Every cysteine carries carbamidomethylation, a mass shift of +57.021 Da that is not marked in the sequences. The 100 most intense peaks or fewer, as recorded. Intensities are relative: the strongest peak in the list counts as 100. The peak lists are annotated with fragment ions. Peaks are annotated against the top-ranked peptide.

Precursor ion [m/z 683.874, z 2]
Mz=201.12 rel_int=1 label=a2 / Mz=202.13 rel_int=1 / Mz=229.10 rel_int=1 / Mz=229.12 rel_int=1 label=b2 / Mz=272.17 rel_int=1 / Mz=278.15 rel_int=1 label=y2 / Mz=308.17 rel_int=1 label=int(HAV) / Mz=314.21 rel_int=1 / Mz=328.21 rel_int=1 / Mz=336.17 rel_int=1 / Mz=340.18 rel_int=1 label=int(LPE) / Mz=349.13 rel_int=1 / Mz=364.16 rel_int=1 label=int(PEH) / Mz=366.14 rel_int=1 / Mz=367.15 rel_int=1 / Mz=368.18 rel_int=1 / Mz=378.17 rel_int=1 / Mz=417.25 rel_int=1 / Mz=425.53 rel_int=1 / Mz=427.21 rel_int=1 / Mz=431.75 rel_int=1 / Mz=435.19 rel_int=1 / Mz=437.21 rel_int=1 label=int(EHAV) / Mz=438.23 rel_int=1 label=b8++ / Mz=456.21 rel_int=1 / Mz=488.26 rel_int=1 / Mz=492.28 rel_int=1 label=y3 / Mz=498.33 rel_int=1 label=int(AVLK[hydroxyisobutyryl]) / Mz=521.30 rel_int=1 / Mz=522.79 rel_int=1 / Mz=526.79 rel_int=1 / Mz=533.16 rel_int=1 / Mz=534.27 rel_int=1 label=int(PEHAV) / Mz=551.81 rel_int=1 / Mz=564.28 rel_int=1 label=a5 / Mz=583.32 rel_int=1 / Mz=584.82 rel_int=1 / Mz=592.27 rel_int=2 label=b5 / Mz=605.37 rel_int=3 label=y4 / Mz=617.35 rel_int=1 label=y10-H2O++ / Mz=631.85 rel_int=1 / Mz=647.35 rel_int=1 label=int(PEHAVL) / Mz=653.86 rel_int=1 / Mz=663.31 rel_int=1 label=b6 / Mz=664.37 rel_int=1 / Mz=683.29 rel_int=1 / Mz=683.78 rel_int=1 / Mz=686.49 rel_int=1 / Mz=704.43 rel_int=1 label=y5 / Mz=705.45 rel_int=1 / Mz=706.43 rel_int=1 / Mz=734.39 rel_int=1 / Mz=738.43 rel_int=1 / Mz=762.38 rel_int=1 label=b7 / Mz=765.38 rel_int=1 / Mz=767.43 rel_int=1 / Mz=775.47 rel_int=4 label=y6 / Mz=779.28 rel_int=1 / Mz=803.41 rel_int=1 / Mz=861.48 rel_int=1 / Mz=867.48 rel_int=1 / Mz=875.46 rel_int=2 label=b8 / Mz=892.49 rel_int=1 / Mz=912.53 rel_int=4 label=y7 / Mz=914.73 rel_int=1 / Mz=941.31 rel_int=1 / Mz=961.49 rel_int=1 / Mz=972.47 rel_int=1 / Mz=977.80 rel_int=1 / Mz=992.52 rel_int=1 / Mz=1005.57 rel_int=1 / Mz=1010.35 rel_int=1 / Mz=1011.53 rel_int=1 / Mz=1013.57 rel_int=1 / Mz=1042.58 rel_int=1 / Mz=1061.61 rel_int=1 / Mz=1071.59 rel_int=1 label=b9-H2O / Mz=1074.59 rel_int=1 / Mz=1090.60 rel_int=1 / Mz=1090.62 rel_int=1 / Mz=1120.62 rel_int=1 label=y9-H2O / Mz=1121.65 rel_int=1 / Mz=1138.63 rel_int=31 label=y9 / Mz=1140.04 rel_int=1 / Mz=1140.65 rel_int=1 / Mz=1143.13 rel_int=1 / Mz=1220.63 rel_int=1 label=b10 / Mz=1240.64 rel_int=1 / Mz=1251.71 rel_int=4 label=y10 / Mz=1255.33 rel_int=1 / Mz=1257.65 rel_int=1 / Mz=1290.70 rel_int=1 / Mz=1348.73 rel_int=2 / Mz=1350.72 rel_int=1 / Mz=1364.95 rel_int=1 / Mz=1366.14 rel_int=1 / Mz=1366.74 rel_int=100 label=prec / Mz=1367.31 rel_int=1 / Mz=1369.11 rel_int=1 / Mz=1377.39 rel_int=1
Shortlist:
1. DLPEHAVLK[hydroxyisobutyryl]MK	0.85
Chemical formula: C61H103N15O18S | Theoretical neutral mass: 1365.7326 Da | Bonds covered: 9 of 10 | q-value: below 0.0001 | Species: Mus musculus

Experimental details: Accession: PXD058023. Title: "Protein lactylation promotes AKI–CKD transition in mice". The sample was taken from Mus musculus. Sample details: material: kidney. Protein digestion was performed with trypsin. Spectra from timsTOF Pro. These are deconvoluted peaks, so an ion of higher charge, the precursor included, can appear at its 1+ m/z.